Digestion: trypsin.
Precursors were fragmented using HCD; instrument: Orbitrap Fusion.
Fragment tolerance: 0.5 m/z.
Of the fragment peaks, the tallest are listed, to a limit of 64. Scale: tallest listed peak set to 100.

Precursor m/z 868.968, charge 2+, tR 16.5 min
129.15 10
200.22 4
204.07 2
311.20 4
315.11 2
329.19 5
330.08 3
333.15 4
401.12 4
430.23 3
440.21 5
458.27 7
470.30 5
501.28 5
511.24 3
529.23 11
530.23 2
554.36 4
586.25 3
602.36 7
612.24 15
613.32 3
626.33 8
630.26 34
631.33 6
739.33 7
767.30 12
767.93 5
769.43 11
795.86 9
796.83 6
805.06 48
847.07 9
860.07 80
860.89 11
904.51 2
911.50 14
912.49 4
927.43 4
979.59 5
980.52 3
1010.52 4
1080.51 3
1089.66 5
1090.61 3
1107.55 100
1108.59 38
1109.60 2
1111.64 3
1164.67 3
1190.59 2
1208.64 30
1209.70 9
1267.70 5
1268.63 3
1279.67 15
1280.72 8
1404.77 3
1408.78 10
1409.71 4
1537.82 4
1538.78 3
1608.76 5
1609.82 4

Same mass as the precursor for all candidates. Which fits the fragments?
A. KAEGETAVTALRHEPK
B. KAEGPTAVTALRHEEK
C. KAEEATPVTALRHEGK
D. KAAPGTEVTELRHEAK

Answer: C

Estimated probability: 99%
Interpreted peaks: 129.15: y(1)-H2O, 200.22: b(2), 204.07: y(2), 311.20: b(3)-H2O, 315.11: y(3)-H2O, 329.19: b(3), 333.15: y(3), 430.23: a(4), 440.21: b(4)-H2O, 458.27: b(4), 470.30: y(4), 501.28: a(5), 511.24: b(5)-H2O, 529.23: b(5), 530.23: b(5) iso1, 554.36: y(10)^2+, 602.36: a(6), 612.24: b(6)-H2O, 626.33: y(5), 630.26: b(6), 631.33: b(6) iso1, 739.33: y(6), 767.30: b(14)^2+, 769.43: y(14)^2+, 795.86: b(15)^2+ or y(15)-H2O^2+, 805.06: y(15)^2+, 860.07: parent-H2O^2+, 911.50: y(8), 912.49: y(8) iso1, 927.43: b(9), 1010.52: y(9), 1089.66: y(10)-H2O, 1107.55: y(10), 1108.59: y(10) iso1, 1111.64: b(11), 1190.59: y(11)-H2O, 1208.64: y(11), 1209.70: y(11) iso1, 1267.70: b(12), 1268.63: b(12) iso1, 1279.67: y(12), 1280.72: y(12) iso1, 1404.77: b(13), 1408.78: y(13), 1409.71: y(13) iso1, 1537.82: y(14), 1538.78: y(14) iso1, 1608.76: y(15), 1609.82: y(15) iso1